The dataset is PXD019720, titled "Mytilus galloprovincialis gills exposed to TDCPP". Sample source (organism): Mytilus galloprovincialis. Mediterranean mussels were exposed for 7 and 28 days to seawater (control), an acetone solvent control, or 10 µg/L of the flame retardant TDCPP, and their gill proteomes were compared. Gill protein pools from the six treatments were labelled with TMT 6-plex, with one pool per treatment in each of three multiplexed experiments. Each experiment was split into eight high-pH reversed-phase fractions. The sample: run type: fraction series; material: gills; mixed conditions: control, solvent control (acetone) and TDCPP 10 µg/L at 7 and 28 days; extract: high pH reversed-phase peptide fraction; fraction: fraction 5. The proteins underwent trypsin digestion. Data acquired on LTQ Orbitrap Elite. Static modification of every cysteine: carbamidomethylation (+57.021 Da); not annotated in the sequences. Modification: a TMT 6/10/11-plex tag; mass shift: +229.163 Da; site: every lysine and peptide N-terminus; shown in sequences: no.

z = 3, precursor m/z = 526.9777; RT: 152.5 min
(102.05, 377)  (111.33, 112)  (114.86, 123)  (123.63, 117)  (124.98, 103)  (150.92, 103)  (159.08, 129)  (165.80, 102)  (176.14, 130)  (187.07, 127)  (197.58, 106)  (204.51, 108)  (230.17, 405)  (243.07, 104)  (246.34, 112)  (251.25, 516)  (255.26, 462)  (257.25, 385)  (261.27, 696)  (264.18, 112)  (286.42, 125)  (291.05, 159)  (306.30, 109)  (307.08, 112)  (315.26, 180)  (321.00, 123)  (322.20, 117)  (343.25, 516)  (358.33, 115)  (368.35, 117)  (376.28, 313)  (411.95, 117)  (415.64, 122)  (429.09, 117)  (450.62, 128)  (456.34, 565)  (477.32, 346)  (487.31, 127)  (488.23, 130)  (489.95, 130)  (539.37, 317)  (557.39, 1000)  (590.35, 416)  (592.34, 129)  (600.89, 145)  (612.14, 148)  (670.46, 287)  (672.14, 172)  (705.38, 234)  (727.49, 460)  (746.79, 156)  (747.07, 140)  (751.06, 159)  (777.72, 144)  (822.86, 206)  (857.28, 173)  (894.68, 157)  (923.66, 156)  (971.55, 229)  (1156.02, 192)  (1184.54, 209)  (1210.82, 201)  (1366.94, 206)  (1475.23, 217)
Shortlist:
1. LITLGEDMTK (99%)
Formula: C64[13C]8H125N13[15N]2O21S; Calculated monoisotopic mass: 1577.9104 Da; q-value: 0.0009; Residues whose order the peaks leave open: E6-D7
Fragment assignments:
(102.05, 377) [imm E]  (111.33, 112) [?]  (114.86, 123) [?]  (123.63, 117) [?]  (124.98, 103) [?]  (150.92, 103) [?]  (159.08, 129) [?]  (165.80, 102) [?]  (176.14, 130) [?]  (187.07, 127) [?]  (197.58, 106) [?]  (204.51, 108) [?]  (230.17, 405) [intact tag]  (243.07, 104) [?]  (246.34, 112) [?]  (251.25, 516) [?]  (255.26, 462) [?]  (257.25, 385) [?]  (261.27, 696) [?]  (264.18, 112) [?]  (286.42, 125) [?]  (291.05, 159) [?]  (306.30, 109) [?]  (307.08, 112) [?]  (315.26, 180) [a1]  (321.00, 123) [?]  (322.20, 117) [?]  (343.25, 516) [b1]  (358.33, 115) [?]  (368.35, 117) [?]  (376.28, 313) [y1]  (411.95, 117) [?]  (415.64, 122) [?]  (429.09, 117) [?]  (450.62, 128) [?]  (456.34, 565) [b2]  (477.32, 346) [y2]  (487.31, 127) [?]  (488.23, 130) [?]  (489.95, 130) [?]  (539.37, 317) [b3-H2O]  (557.39, 1000) [b3]  (590.35, 416) [y3-H2O]  (592.34, 129) [?]  (600.89, 145) [?]  (612.14, 148) [?]  (670.46, 287) [b4]  (672.14, 172) [?]  (705.38, 234) [y4-H2O]  (727.49, 460) [b5]  (746.79, 156) [?]  (747.07, 140) [?]  (751.06, 159) [?]  (777.72, 144) [?]  (822.86, 206) [?]  (857.28, 173) [?]  (894.68, 157) [?]  (923.66, 156) [?]  (971.55, 229) [b7]  (1156.02, 192) [?]  (1184.54, 209) [?]  (1210.82, 201) [?]  (1366.94, 206) [?]  (1475.23, 217) [?]